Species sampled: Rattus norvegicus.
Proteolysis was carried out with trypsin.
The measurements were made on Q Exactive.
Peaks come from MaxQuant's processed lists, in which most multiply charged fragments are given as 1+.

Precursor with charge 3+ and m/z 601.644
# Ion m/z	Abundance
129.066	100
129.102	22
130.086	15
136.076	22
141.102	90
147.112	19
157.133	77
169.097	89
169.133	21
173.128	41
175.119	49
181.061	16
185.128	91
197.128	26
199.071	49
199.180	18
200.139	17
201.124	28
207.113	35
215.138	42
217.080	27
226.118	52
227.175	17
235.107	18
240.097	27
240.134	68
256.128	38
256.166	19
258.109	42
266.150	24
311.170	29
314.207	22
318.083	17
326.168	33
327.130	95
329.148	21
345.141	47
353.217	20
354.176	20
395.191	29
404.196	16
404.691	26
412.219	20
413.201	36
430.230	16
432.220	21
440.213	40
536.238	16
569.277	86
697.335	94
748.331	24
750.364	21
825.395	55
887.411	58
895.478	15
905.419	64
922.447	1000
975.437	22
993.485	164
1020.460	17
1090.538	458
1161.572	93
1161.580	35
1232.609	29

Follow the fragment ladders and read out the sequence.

The precursor ion at m/z 601.644 carries charge 3+, so its neutral mass is 1801.910 Da.

The y ions, taken from the C-terminus, build up from water plus a proton (19.018):
y1 175.119: +156.101 = R
y3 432.220: +257.101 = a mass that would fit A + W, or C(+57.02) + P, or E + Q
y4 569.277: +137.057 = H
y5 697.335: +128.058 = Q
y6 825.395: +128.060 = Q
y7 922.447: +97.052 = P
y8 993.485: +71.038 = A
y9 1090.538: +97.053 = P
y10 1161.580: +71.042 = A
y11 1232.609: +71.029 = A
How far from the last y ion to MH+? 570.31 = unidentified residues

The b ions, taken from the N-terminus, build up from a proton (1.007):
b(n) 129.066: +128.059 = a mass that would fit Q, or A + G
b(n) 258.109: +129.043 = E
b(n) 345.141: +87.032 = S

Between the cleavages of b 345.141 and y 1232.609, by the precursor mass: 226.17 = perhaps L/I + L/I

The steps fix <128.059>ES<226.17>AAPAPQQH<257.101>R, where a mass stands for residues that they leave open.

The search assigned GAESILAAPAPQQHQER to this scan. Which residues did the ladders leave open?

GA weighs 128.059, for the gap of 128.059.
IL weighs 226.168, for the gap of 226.17.
QE weighs 257.101, for the gap of 257.101.
Calculated mass 1801.907 Da; observed 1801.910 Da.

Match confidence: 99%
Assigned peaks:
129.066  b2+
141.102  int(AP-CO)
157.133  int(LA-CO)
169.097  int(AP)
173.128  int(SI-CO)
175.119  y1+
185.128  int(LA)
199.071  int(ES-H2O)
199.180  int(IL-CO)
201.124  int(SI)
217.080  int(ES)
226.118  int(PQ)
227.175  int(IL)
240.097  b3-H2O+
240.134  int(AAP)
256.166  int(LAA)
258.109  b3+
266.150  int(PAP)
311.170  int(AAPA)
314.207  int(SIL)
327.130  b4-H2O+
345.141  b4+
353.217  int(LAAP)
354.176  int(PQQ)
404.196  y6-H2O++
404.691  y6-NH3++
413.201  y6++
432.220  y3+
440.213  b5-H2O+
569.277  y4+
697.335  y5+
825.395  y6+
905.419  y7-NH3+
922.447  y7+
993.485  y8+
1090.538  y9+
1161.580  y10+
1232.609  y11+